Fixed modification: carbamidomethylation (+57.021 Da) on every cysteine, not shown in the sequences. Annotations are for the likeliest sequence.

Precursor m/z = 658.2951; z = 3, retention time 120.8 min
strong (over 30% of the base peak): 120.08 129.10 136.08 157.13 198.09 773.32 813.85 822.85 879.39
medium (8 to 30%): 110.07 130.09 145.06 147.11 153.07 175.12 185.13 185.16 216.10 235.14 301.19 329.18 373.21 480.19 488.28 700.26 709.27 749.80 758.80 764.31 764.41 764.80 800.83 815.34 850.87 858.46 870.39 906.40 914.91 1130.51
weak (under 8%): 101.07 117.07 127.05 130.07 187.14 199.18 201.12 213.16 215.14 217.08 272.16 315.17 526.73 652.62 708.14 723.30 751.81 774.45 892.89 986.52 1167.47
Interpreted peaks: 117.07 -> a2, 127.05 -> b2-H2O, 129.10 -> y1-H2O, 130.07 -> y2-NH3(2+), 130.09 -> y1-NH3, 136.08 -> imm Y, 145.06 -> b2, 147.11 -> y1, 157.13 -> internal-AL-CO, 185.13 -> internal-AL, 185.16 -> internal-LV-CO, 198.09 -> b3-H2O, 201.12 -> internal-VT, 213.16 -> internal-LV, 216.10 -> b3, 272.16 -> internal-SAL, 301.19 -> a4, 315.17 -> internal-VTN, 329.18 -> b4, 373.21 -> y3, 652.62 -> precursor-NH3(3+), 764.31 -> y12-H2O(2+), 764.80 -> y12-NH3(2+), 773.32 -> y12(2+), 813.85 -> y13-H2O(2+), 822.85 -> y13(2+), 870.39 -> y14-H2O(2+), 879.39 -> y14(2+), 906.40 -> y15-NH3(2+), 914.91 -> y15(2+), 1167.47 -> y9
Putative IDs:
1. GSALVTNYDIWNNNPEK and a calcium ion in place of two protons (+37.947 Da), position not fixed by the fragments [about even, 40%]
2. anything else [about even, 60%]
Precursor neutral mass: 1971.863 Da

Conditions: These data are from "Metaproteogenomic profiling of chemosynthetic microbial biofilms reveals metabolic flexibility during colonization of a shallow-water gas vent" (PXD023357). The sample: organism: microbial mat metagenome (Epsilon- and Gammaproteobacteria); material: filamentous microbial biofilm; setting: shallow-water marine gas vent, about 3 m depth; extract: total protein, Laemmli buffer and urea, in-gel trypsin digest; method: label-free nanoLC-MS/MS, C18, Q Exactive HF, data-dependent acquisition. enzyme=trypsin.